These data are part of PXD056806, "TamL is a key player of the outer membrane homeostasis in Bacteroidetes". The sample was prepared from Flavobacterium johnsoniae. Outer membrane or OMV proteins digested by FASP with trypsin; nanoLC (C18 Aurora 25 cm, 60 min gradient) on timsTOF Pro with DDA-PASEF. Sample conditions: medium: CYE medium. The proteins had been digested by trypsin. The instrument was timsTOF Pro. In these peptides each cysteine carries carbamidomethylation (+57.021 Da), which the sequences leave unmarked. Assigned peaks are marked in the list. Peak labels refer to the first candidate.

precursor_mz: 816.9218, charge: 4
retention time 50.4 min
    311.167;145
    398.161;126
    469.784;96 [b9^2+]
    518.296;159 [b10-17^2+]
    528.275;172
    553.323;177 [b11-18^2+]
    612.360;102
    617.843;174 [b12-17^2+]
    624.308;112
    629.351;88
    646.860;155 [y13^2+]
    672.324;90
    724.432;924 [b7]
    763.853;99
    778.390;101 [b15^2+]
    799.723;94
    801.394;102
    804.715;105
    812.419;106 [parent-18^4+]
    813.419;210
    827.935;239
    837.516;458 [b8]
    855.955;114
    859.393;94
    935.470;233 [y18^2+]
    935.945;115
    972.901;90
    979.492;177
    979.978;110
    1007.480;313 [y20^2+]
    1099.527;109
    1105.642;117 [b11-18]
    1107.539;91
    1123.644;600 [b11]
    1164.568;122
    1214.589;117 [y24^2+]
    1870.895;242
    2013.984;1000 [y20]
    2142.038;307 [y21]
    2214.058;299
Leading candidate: NGTKPLIITNAQGSCGCTVPTSPKEPIAPGAK
Confidence: 90%
Formula: C139H234N40O46S2
Precursor error: -1.9 ppm
Intensity explained: 61%
Backbone bonds with an ion: 8 of 31
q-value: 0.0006
Source protein: DUF1573 domain-containing protein (SAMN05444388_101189, A0A1M5FZN7)
Position in protein: 60-91
Organism: Flavobacterium johnsoniae
Termini: one end was not made by the enzyme